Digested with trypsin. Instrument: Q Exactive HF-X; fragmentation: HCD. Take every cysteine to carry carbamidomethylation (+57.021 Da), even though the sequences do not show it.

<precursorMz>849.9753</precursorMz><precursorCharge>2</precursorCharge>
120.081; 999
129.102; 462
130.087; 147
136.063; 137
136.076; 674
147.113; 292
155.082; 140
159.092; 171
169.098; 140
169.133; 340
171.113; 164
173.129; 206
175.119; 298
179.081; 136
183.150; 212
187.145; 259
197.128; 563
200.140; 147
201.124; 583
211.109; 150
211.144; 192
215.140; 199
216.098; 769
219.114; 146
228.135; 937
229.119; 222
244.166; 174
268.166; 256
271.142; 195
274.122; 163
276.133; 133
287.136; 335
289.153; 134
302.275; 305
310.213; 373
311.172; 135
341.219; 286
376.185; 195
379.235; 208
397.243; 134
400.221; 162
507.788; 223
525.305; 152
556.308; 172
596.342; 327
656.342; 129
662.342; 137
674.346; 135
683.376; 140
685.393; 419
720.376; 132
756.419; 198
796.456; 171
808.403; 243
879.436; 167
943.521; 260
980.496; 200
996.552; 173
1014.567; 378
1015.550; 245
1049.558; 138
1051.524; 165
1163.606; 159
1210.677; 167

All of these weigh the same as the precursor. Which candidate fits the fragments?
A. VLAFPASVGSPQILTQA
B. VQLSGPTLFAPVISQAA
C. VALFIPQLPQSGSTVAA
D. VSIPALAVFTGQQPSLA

VQLSGPTLFAPVISQAA, candidate B.

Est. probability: 99%
Peak annotations:
Imm-F 120.081
a2 200.140
b2-NH3 211.109
b2 228.135
internal APV 268.166
y3-H2O 271.142
internal SQA 287.136
y3 289.153
internal PVI 310.213
b3 341.219
y4 376.185
internal PVIS 397.243
internal ISQA 400.221
internal PVISQ 525.305
internal PVISQA 596.342
b7 683.376
y7 685.393
y8 756.419
b8 796.456
b9 943.521
b10-H2O 996.552
b10 1014.567
b12 1210.677